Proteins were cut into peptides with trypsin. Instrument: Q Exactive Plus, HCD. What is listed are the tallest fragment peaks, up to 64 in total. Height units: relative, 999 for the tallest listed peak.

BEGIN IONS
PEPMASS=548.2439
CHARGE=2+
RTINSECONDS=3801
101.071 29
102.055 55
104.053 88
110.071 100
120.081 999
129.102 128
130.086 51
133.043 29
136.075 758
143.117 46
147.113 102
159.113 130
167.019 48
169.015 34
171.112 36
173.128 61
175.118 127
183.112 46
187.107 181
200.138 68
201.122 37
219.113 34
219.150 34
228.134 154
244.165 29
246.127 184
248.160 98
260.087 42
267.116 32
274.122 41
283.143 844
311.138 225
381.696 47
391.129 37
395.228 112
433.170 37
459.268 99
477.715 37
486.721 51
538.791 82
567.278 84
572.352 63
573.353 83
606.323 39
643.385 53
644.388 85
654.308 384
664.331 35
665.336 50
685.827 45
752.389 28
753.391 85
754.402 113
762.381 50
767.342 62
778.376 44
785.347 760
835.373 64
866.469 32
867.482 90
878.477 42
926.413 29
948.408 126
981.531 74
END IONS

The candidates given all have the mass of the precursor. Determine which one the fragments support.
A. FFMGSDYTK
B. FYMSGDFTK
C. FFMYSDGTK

Option: B; peptide: FYMSGDFTK. b and y ions matched in the spectrum: 3 for A, 8 for B and 3 for C.

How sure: near certain, 99%
Matched peaks:
104.05 → imm(M)
120.08 → imm(F)
129.10 → y1-H2O
130.09 → y1-NH3
136.08 → imm(Y)
147.11 → y1
248.16 → y2
260.09 → internal SGD
283.14 → a2
311.14 → b2
391.13 → internal MSGD
395.23 → y3
567.28 → y5
654.31 → y6
767.34 → y7-H2O
785.35 → y7
948.41 → y8